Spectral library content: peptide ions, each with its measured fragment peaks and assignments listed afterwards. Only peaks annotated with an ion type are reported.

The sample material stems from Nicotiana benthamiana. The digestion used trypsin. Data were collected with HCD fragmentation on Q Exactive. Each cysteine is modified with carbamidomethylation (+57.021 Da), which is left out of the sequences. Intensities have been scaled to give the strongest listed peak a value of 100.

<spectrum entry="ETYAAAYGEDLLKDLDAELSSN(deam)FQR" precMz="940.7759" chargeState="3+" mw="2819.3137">
<mzs>175.118 213.086 231.098 235.107 243.133 265.117 376.150 447.189 450.244 518.224 589.266 652.305 739.338 852.424 981.460 1025.999 1052.504 1107.522 1143.060 1143.552 1167.538 1178.569 1295.626 1395.630 1396.640 1523.714</mzs>
<intensities>32.8 40.6 26.8 20.7 26.5 27.1 72.6 37.8 33.0 57.7 29.2 21.1 82.0 67.2 29.5 55.1 65.0 92.7 57.0 100.0 48.0 65.6 30.0 35.7 47.9 38.1</intensities>
<ann>"y1" "b2-H2O" "b2" "internal YA" "internal EL" "internal TY" "b3-H2O" "b4-H2O" "y3" "b5-H2O" "b6-H2O" "y5" "y6" "y7" "y8" "y18++" "y9" "y19++" "y20++" "y20++ 13C" "y10" "y21++" "y23++" "y12" "y12 13C" "y13"</ann>
</spectrum>
Confidence in the match: 95%